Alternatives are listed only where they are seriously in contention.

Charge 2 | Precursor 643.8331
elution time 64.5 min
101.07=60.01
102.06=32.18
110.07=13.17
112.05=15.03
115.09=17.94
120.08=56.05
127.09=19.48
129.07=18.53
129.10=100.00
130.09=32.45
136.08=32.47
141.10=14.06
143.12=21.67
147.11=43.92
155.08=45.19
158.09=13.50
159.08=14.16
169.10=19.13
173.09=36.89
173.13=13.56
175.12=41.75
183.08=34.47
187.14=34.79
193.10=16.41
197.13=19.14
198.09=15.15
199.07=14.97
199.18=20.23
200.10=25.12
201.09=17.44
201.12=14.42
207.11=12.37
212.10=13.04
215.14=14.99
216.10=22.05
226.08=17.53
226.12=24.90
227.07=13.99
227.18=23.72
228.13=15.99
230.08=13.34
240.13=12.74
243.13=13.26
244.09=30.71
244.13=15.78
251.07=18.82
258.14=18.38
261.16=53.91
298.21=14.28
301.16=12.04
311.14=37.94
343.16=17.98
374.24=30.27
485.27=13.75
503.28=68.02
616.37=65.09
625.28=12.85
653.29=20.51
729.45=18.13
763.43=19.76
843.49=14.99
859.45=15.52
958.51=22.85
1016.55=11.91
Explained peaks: immonium Q (101.07) | a1 (102.06) | y1-H2O (129.10) | y1-NH3 (130.09) | y1 (147.11) | a2 (173.09) | b2-H2O (183.08) | b2 (201.09) | y2-NH3 (244.13) | y2 (261.16) | b3-H2O (311.14) | int. DNI (343.16) | y3 (374.24) | y4-H2O (485.27) | y4 (503.28) | y5 (616.37) | b6-H2O (653.29) | y6 (729.45) | y7 (843.49) | y8 (958.51)
Peptide: EAQDNIIELNK, 0.99
Chemical formula: C54H91N15O21
Share of listed intensity explained: 46%
Cleavages seen: 9 of 10
Order taken from the database: E1-A2

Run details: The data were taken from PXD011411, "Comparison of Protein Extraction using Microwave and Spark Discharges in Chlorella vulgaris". In terms of species, the sample is from Chlorella vulgaris. The study compares protein extraction from the green alga Chlorella vulgaris by classical microwave treatment and by a self-developed spark discharge (plasma), and looks at protein modifications to judge which method is gentler. Proteins were recovered from the supernatant and the pellet, processed either directly after treatment or after 2 h incubation on ice. Recorded for this sample: material: whole cells; treatment: spark discharge; extract: pellet; time: directly processed. Proteins were subjected to digestion with trypsin. MS/MS on Q Exactive, fragmentation by HCD.